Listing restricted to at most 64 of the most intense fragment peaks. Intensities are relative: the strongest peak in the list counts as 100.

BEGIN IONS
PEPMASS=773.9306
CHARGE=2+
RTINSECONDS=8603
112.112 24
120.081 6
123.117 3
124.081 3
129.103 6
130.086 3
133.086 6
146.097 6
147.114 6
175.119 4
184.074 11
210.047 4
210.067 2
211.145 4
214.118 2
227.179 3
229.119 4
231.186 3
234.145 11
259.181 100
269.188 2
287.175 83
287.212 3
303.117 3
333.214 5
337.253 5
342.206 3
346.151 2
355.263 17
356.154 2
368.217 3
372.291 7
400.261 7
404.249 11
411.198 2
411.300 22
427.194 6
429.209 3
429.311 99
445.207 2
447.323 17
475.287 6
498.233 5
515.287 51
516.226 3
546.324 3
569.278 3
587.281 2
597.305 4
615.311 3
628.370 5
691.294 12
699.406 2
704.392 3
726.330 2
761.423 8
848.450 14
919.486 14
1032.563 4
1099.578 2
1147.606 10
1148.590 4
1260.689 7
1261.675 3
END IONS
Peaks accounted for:
m/z 120.081: imm. F
m/z 129.103: y1-18
m/z 130.086: y1-17
m/z 146.097: a1
m/z 147.114: y1
m/z 214.118: internal AAA
m/z 229.119: internal ID
m/z 234.145: y2
m/z 259.181: a2
m/z 287.175: b2
m/z 333.214: y3
m/z 400.261: b3
m/z 404.249: y4
m/z 475.287: y5
m/z 515.287: b4
m/z 546.324: y6
m/z 628.370: b5
m/z 699.406: b6
m/z 704.392: y8
m/z 761.423: y9
m/z 848.450: y10
m/z 919.486: y11
m/z 1032.563: y12
m/z 1147.606: y13
m/z 1260.689: y14
Top hit: (+26)-FLIDLASGGTAAAVSK - 0.90
Modified residues: an acetaldehyde adduct on the N-terminus | Share of listed intensity explained: 55% | Bond coverage: 13 of 15 | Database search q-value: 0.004 | Observed mass: 1545.847 Da

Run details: Species in the dataset: Caenorhabditis elegans and Homo sapiens. Proteins were subjected to digestion with trypsin. Fragmentation was carried out by HCD, with Q Exactive HF as the instrument.